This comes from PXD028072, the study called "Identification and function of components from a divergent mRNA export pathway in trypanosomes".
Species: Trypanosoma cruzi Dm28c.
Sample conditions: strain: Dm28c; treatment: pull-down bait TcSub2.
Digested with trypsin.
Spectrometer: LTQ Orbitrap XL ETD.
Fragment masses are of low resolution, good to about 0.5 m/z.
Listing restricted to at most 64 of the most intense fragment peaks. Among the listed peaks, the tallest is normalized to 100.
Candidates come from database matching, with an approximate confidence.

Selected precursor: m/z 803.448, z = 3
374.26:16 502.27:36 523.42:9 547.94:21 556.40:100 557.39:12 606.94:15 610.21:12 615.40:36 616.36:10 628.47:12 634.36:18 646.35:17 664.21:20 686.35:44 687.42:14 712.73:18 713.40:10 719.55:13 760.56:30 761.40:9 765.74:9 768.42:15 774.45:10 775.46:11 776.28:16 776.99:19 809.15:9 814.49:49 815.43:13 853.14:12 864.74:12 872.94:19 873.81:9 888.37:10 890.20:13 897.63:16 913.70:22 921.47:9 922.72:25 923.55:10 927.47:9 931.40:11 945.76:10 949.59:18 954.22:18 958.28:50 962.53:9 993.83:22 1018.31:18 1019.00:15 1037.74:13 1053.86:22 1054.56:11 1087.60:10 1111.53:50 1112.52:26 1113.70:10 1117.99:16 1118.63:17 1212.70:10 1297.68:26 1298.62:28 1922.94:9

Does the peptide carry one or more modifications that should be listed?
No, none.

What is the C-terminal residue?
R = arginine.

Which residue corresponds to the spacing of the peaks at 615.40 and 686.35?
The observed gap, 70.95, agrees with the residue mass of alanine (A), 71.04.

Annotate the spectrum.
374.26  y3
502.27  y4
556.40  y10^2+
606.94  y11^2+
615.40  y5
616.36  y5 isotope
646.35  b7-H2O
664.21  b7
686.35  y6
687.42  y6 isotope
760.56  y14^2+
774.45  b8-H2O
775.46  b8-NH3
809.15  y15^2+
814.49  y7
815.43  y7 isotope
853.14  b17-H2O^2+
872.94  y16^2+
897.63  b18^2+
913.70  y17-H2O^2+
922.72  y17^2+
927.47  y8
954.22  b19^2+
958.28  y18^2+
993.83  y19^2+
1018.31  b20^2+
1053.86  b21^2+
1087.60  y21^2+
1111.53  y10
1112.52  y10 isotope
1117.99  b22^2+
1212.70  y11
1297.68  b13

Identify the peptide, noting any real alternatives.
FSTSAAVKPPPLTPSLQALQAQR
Match probability: 0.99